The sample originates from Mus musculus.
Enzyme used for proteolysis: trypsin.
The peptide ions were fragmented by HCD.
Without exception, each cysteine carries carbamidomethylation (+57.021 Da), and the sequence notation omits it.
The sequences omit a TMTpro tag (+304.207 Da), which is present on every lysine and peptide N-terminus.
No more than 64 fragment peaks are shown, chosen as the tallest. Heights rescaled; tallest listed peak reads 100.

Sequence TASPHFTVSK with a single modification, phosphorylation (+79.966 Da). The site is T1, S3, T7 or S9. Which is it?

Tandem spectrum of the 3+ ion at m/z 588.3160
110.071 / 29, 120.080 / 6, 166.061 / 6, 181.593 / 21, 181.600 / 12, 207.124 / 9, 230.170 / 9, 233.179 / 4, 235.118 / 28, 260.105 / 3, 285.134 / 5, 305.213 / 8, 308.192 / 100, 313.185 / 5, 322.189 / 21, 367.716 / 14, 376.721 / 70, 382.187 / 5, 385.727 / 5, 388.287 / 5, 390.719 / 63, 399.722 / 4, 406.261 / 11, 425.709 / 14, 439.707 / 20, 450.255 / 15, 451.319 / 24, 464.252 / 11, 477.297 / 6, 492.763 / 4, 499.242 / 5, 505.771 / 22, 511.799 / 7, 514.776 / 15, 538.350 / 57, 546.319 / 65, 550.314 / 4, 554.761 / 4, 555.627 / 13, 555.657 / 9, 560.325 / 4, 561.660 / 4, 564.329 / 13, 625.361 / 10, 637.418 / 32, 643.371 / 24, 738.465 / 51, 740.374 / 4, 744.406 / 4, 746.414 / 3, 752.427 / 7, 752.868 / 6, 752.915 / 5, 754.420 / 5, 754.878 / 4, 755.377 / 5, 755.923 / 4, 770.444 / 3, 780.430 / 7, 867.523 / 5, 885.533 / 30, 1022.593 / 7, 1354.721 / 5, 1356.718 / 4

S3 is the modified position, so the peptide reads TAS[Phospho]PHFTVSK. What is seen for b1 at 406.261 and b2 at 477.297 fits S3 and does not fit T1. b5++ at 439.707, y4 at 738.465 and y5 at 885.533: consistent with S3, not with T7. Judged by y2 at 538.350, y3 at 637.418 and y4 at 738.465, the fit is to S3 and not to S9.

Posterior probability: 99%
Marked peaks:
110.071	imm. H
120.080	imm. F
207.124	internal PH-CO
235.118	internal PH
285.134	internal HF
305.213	intact tag
382.187	internal PHF
390.719	b5-H3PO4++
406.261	b1
439.707	b5++
451.319	y1
464.252	b6-H3PO4++
477.297	b2
511.799	y6++
514.776	b7-H3PO4++
538.350	y2
546.319	b3-H3PO4
554.761	b7-H2O++
555.657	precursor-H3PO4+++
560.325	y7++
637.418	y3
643.371	b4-H3PO4
738.465	y4
780.430	b5-H3PO4
867.523	y5-H2O
885.533	y5
1022.593	y6